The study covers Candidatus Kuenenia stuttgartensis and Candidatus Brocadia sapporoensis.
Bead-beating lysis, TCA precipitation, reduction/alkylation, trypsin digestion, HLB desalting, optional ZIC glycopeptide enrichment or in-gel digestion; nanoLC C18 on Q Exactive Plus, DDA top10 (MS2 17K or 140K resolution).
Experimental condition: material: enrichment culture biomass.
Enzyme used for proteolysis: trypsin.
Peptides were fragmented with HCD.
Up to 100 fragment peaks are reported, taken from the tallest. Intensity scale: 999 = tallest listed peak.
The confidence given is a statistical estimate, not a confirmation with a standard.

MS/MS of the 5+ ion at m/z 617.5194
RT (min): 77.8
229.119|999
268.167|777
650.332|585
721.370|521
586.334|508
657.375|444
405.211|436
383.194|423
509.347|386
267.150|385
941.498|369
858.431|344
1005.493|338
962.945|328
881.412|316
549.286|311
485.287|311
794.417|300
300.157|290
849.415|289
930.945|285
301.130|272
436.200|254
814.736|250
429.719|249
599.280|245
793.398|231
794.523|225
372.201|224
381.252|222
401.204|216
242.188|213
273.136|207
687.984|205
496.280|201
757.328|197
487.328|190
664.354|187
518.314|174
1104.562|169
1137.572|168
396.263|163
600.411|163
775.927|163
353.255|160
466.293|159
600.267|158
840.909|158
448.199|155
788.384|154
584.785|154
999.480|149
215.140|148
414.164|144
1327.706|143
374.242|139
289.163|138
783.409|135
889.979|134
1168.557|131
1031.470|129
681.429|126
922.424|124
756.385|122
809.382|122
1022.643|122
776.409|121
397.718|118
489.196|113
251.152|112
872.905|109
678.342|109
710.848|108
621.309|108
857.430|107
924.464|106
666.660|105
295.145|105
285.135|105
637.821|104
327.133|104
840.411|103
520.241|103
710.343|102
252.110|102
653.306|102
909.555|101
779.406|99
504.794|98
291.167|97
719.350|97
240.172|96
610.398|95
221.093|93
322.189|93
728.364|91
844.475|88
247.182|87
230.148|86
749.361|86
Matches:
1. DIATIKPVAIHYGEGVNHYFHATLM(+15.99)NR	high
Calculated mass: 3082.5447 Da | Intensity explained: 61% | Bond coverage: 21 of 26 | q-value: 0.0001 | Source protein: Nitrite oxidoreductase subunit A (narG, Q1PZD8) | Taxon: Kuenenia stuttgartiensis
Labelled peaks: 289.163 is y2 | 436.200 is y3 | 549.286 is y4 | 650.332 is y5 | 721.370 is y6 | 858.431 is y7 | 429.719 is y7++ | 1005.493 is y8 | 1168.557 is y9 | 584.785 is y9++ | 653.306 is y10++ | 710.343 is y11++ | 788.384 is y13++ | 881.412 is y15++ | 962.945 is y16++ | 1031.470 is y17++ | 687.984 is y17+++ | 749.361 is y19+++ | 814.736 is y21+++ | 857.430 is y22+++ | 229.119 is b2 | 300.157 is b3 | 401.204 is b4 | 909.555 is b9 | 1022.643 is b10 | 889.979 is b17++ | 372.201 is y3-CH4SO | 485.287 is y4-CH4SO | 586.334 is y5-CH4SO | 657.375 is y6-CH4SO | 840.411 is y7-H2O | 397.718 is y7-CH4SO++ | 941.498 is y8-CH4SO | 678.342 is y11-CH4SO++ | 756.385 is y13-CH4SO++ | 849.415 is y15-CH4SO++ | 872.905 is y15-NH3++ | 930.945 is y16-CH4SO++ | 999.480 is y17-CH4SO++ | 383.194 is b4-H2O | 496.280 is b5-H2O | 1104.562 is b20-H2O++ | 268.167 is int. PVA | 322.189 is int. AIH | 381.252 is int. PVAI | 396.263 is int. KPVA | 448.199 is int. HYF | 518.314 is int. PVAIH | 710.848 is y11++ M+1